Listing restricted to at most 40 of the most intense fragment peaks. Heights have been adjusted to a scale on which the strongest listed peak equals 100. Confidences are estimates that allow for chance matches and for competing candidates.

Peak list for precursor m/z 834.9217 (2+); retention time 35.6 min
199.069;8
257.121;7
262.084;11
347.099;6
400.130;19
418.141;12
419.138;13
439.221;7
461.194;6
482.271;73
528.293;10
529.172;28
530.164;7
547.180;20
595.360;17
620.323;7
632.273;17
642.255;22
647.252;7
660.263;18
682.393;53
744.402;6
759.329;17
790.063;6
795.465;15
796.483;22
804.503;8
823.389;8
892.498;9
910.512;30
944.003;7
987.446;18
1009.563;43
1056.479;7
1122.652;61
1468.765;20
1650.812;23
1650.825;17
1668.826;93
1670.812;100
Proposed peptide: EAGC[Carbamidomethyl]EIVDISLPHTK (confidence 0.99)
PTMs: carbamidomethylation on C4 | Formula: C71H117N19O25S | Monoisotopic mass: 1667.8189 Da | Protein: Glutamyl-tRNA(Gln) amidotransferase subunit A (gatA, B8GZJ5) | Taxon: Caulobacter vibrioides | Measured neutral mass: 1667.829 Da
Fragment matches: 347.099 (internal GC[Carbamidomethyl]E), 400.130 (b4-H2O), 418.141 (b4), 482.271 (y4), 529.172 (b5-H2O), 547.180 (b5), 595.360 (y5), 632.273 (a6), 642.255 (b6-H2O), 660.263 (b6), 682.393 (y6), 759.329 (b7), 795.465 (y7), 892.498 (y8-H2O), 910.512 (y8), 987.446 (b9), 1009.563 (y9), 1056.479 (b10-H2O), 1122.652 (y10), 1468.765 (y13), 1668.826 (parent)

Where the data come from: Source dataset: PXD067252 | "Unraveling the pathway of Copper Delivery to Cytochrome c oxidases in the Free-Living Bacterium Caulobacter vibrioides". The sample under study is from Caulobacter vibrioides NA1000. Enzymatic digestion was performed using trypsin. Instrument of acquisition: timsTOF Pro.